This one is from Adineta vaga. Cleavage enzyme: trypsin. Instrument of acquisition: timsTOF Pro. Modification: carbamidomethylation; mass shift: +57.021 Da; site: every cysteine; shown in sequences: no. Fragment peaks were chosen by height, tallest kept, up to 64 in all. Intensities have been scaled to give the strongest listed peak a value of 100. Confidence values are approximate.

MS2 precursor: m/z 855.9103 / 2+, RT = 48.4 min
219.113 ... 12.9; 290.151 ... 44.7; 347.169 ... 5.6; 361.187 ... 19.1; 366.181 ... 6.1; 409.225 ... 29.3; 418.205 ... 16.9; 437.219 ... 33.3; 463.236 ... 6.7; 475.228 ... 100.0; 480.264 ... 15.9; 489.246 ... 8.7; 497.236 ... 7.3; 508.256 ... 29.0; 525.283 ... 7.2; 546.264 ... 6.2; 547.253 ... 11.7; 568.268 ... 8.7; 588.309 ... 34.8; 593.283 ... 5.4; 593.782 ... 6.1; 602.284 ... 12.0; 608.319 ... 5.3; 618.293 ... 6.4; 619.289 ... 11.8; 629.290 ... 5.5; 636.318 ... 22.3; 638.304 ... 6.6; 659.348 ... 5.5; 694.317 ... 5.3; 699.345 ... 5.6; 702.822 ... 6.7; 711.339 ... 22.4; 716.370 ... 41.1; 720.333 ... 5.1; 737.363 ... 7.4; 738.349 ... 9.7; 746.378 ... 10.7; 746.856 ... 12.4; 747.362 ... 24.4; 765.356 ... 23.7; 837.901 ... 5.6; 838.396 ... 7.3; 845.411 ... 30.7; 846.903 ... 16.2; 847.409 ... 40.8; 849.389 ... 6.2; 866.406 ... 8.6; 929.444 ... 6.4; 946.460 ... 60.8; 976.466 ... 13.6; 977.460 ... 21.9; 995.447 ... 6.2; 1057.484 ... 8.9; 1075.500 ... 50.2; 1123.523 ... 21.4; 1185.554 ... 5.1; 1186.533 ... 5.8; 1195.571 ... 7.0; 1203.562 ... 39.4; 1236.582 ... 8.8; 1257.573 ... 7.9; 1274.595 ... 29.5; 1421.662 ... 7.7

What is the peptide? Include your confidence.
FAAFAQETEQIGNER, probability 0.99

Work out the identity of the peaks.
{"y_3 +NER": 418.205, "y_4 +G": 475.228, "y_5 +I": 588.309, "y_6 +Q": 716.370, "y_7 +E": 845.411, "y_8 +T": 946.460, "y_9 +E": 1075.500, "y_10 +Q": 1203.562, "y_10 2+": 602.284, "y_11 +A": 1274.595, "y_12 +F": 1421.662, "y_12 2+": 711.339, "y_13 2+ +A": 746.856, "b_2 +FA": 219.113, "b_3 +A": 290.151, "b_4 +F": 437.219, "b_5 +A": 508.256, "b_6 +Q": 636.318, "b_7 +E": 765.356, "b_8 +T": 866.406, "b_9 +E": 995.447, "b_11 +QI": 1236.582, "y_6-NH3": 699.345, "y_8-NH3": 929.444, "y_9-H2O": 1057.484, "y_10-H2O": 1185.554, "y_10-NH3": 1186.533, "y_10-H2O 2+": 593.283, "y_11-NH3": 1257.573, "y_11-NH3 2+": 629.290, "y_12-NH3 2+": 702.822, "y_13-NH3 2+": 738.349, "b_6-NH3": 619.289, "a_4": 409.225, "a_5": 480.264, "a_6": 608.319, "a_7": 737.363, "parent-H2O 2+": 846.903, "internal FAQ": 347.169, "internal AAFA": 361.187, "y_10-H2O 2+ isotope": 593.782}

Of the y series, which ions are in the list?
y3, y4, y5, y6, y7, y8, y9, y10, y11, y12 and y13.

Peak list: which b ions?
b2, b3, b4, b5, b6, b7, b8, b9 and b11.

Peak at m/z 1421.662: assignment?
m/z 1421.662 is labelled y_12, which refers to the last 12 residues (FAQETEQIGNER), charge 1+.